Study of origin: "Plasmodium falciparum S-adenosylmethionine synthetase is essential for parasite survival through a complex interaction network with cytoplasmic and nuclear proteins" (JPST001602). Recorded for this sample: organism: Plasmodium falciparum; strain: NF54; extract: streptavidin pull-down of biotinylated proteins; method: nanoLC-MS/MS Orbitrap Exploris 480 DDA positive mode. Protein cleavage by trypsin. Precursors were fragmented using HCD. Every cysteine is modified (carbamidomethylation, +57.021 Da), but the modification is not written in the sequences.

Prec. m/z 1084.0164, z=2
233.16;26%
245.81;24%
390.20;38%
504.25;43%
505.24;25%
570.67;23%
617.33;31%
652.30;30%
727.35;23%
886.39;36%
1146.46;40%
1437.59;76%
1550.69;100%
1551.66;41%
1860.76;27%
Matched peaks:
1550.69 → y12
1437.59 → y11
504.25 → b4
1146.46 → y9
390.20 → b3
886.39 → y7
617.33 → b5
652.30 → y5
233.16 → a2
Top hit: LFENILYQEMSFFDQDK, 90%
Precursor mass error: +9.4 ppm; Explained intensity: 72%; Bonds covered: 7 of 16; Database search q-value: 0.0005; Observed mass: 2166.018 Da; Residues whose order the peaks leave open: L1-E3, Y7-Q8, E9-M10, S11-F12, F13-K17